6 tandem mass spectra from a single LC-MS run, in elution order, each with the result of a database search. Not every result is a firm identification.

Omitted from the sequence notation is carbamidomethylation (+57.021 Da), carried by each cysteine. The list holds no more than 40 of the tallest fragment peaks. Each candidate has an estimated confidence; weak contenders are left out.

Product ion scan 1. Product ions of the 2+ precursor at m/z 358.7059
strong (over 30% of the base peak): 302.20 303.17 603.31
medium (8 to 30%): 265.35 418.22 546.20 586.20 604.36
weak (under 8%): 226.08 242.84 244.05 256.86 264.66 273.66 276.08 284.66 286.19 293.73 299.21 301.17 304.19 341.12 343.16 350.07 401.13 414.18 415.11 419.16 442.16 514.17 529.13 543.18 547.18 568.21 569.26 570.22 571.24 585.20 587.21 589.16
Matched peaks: no ion series assigned
Likeliest peptide: unassigned

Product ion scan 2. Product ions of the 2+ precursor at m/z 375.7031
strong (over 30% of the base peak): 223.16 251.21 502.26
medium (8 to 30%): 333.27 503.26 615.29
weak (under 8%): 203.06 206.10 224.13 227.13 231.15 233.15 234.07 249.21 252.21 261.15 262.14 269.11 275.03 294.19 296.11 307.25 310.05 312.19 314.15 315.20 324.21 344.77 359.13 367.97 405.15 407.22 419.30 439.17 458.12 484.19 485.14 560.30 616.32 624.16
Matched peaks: no ion series assigned
Likeliest peptide: unassigned

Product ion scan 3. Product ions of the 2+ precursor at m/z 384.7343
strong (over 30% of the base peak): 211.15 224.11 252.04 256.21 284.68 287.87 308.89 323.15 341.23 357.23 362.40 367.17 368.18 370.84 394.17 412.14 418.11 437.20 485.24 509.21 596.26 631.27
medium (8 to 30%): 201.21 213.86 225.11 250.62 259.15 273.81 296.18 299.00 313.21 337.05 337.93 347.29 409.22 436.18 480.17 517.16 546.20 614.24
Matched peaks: no ion series assigned
Likeliest peptide: unassigned

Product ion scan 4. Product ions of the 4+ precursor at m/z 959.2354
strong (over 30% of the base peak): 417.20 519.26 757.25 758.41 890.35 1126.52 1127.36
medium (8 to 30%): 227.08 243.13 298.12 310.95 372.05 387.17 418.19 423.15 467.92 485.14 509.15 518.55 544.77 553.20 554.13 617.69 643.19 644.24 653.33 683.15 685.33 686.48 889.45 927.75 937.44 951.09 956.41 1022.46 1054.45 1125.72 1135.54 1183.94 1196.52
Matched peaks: 227.08 is b_2, 387.17 is b_3, 423.15 is y_3, 686.48 is b_6, 757.25 is b_7, 927.75 is y_24³⁺, 937.44 is b_9-H2O, 956.41 is y_16²⁺, 1054.45 is b_10, 1126.52 is y_19²⁺, 1183.94 is y_20²⁺
Likeliest peptide: IICVEAAPTVLPGFDPELVDYAVHYLEENGVEFK 0.90
Chemical formula: C177H265N39O54S
Order taken from the database: V4-A6, P8-V10, L11-F14, P16-L18, V19-V31, E32-K34

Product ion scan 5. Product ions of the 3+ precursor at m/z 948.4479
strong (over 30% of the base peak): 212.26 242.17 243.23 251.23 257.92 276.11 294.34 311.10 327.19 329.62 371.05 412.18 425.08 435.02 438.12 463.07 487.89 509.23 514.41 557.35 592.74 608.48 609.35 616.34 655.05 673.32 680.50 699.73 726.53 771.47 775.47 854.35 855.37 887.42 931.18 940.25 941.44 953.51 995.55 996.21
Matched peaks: no ion series assigned
Likeliest peptide: not identified

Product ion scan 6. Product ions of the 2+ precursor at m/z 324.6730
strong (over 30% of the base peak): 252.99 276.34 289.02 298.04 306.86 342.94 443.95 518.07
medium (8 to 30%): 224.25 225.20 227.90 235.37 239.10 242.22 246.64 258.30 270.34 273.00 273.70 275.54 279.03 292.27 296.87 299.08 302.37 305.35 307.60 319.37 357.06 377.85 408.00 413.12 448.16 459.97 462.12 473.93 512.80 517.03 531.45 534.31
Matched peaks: no ion series assigned
Likeliest peptide: unassigned

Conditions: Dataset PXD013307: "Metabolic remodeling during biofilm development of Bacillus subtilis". Organism: Bacillus subtilis subsp. subtilis NCIB 3610 = ATCC 6051 = DSM 10. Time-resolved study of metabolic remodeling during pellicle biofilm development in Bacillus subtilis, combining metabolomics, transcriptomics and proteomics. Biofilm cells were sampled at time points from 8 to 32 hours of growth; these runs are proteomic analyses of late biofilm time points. Sample details: strain: NCIB 3610; material: pellicle biofilm cells; time: 28 h. The enzyme used for digestion was trypsin. MS2 fragmentation method: HCD. Expect fragment mass errors of up to 0.5 m/z.